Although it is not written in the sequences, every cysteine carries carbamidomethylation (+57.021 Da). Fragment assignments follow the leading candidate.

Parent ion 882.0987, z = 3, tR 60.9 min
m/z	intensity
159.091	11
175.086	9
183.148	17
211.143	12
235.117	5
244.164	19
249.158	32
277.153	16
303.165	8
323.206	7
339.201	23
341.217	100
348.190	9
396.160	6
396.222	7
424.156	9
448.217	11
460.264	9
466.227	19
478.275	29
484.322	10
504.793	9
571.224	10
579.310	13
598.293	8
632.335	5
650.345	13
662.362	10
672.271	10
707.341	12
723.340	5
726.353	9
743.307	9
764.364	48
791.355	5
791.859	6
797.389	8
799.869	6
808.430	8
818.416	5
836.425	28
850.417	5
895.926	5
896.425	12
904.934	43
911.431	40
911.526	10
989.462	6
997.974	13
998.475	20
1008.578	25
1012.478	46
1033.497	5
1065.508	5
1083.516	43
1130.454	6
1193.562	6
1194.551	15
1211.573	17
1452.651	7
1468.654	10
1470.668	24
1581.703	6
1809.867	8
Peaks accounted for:
- 159.091: imm(W)
- 183.148: internal PL-CO
- 211.143: internal PL
- 235.117: internal HP
- 244.164: y2
- 249.158: internal YI-CO
- 277.153: internal YI
- 303.165: b3
- 323.206: y3-H2O
- 339.201: internal PLQ
- 341.217: y3
- 348.190: internal YIA
- 396.222: internal PLQG
- 448.217: b4-H2O
- 460.264: y4-H2O
- 466.227: b4
- 478.275: y4
- 579.310: b5
- 598.293: internal PLQGW(+15.99)
- 632.335: b6-H2O
- 650.345: b6
- 707.341: y7
- 726.353: internal PLQGW(+15.99)Q
- 764.364: y8
- 791.355: y15-NH3^2
- 791.859: y15-NH3^2 M+1
- 799.869: y15^2
- 808.430: a7
- 818.416: b7-H2O
- 836.425: b7
- 895.926: y17-H2O^2
- 896.425: y17-NH3^2
- 904.934: y17^2
- 911.431: y9
- 1012.478: y10
- 1033.497: y19^2
- 1065.508: y11-H2O
- 1083.516: y11
- 1193.562: y12-H2O
- 1194.551: y12-NH3
- 1211.573: y12
- 1452.651: y14-H2O
- 1470.668: y14
- 1581.703: y15-NH3
Top hit: SSKYIAWPLQGW(+15.99)QATFGGGDHPPK
How sure: 75%
Lower-ranked matches: anything else [25%]
Precursor neutral mass: 2643.274 Da

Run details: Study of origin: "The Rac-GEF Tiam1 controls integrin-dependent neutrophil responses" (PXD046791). The sample under study is from Mus musculus. Recorded for this sample: material: neutrophils; treatment: fMLP; bait GST-Rac1-G15A; extract: GST-Rac1-G15A pull-down, high-pH reversed-phase fractions. The peptides come from proteins digested with trypsin. Which instrument and fragmentation? Orbitrap Fusion Lumos and HCD.